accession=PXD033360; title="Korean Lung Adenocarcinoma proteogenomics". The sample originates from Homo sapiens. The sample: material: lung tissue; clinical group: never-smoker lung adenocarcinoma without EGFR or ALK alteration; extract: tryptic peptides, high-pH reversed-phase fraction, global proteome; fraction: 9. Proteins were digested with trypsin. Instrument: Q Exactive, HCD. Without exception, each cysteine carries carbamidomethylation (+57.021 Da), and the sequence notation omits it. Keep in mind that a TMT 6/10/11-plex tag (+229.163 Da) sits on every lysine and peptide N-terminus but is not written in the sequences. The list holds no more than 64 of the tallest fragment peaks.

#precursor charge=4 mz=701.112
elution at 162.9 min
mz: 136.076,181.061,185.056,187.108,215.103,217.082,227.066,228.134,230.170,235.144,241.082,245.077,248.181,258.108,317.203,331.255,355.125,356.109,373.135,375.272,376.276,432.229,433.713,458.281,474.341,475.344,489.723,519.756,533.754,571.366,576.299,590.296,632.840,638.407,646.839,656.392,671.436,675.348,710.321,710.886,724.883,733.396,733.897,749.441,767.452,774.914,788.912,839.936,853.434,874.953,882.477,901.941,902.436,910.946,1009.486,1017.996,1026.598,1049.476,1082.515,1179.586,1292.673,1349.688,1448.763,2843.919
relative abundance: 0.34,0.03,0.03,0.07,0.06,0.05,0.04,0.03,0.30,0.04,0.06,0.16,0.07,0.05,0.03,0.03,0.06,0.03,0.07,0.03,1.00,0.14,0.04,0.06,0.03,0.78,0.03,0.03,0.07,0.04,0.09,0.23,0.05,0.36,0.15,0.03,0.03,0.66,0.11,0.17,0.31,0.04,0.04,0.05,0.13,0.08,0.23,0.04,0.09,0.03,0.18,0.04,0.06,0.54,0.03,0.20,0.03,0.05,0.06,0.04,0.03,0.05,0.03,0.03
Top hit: SDYDREALLGVQEDVDEYVK
Estimated probability: 99%
Mods: only the fixed ones
Chemical formula: C117[13C]8H195N27[15N]2O43
Intensity explained: 86%
Cleavages seen: 17 of 19
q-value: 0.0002
What each peak is: 136.08: immonium Y; 187.11: int DV-CO; 215.10: int DV; 217.08: int ED-CO; 227.07: int ED-H2O; 228.13: int VQ; 230.17: cleaved tag; 245.08: int ED; 258.11: int QE; 317.20: b1; 355.13: int QED-H2O; 373.14: int QED; 376.28: y1; 432.23: b2; 433.71: b5^2+; 475.34: y2; 489.72: b6-NH3^2+; 533.75: b7^2+; 590.30: b8^2+; 638.41: y3; 646.84: b9^2+; 675.35: b10^2+; 710.32: b4; 724.88: b11^2+; 749.44: y4-H2O; 767.45: y4; 788.91: b12^2+; 853.43: b13^2+; 882.48: y5; 901.94: b14-H2O^2+; 902.44: b14-NH3^2+; 910.95: b14^2+; 1009.49: b16-NH3^2+; 1018.00: b16^2+; 1049.48: b7-NH3; 1082.52: b17^2+; 1179.59: b8; 1292.67: b9; 1349.69: b10; 1448.76: b11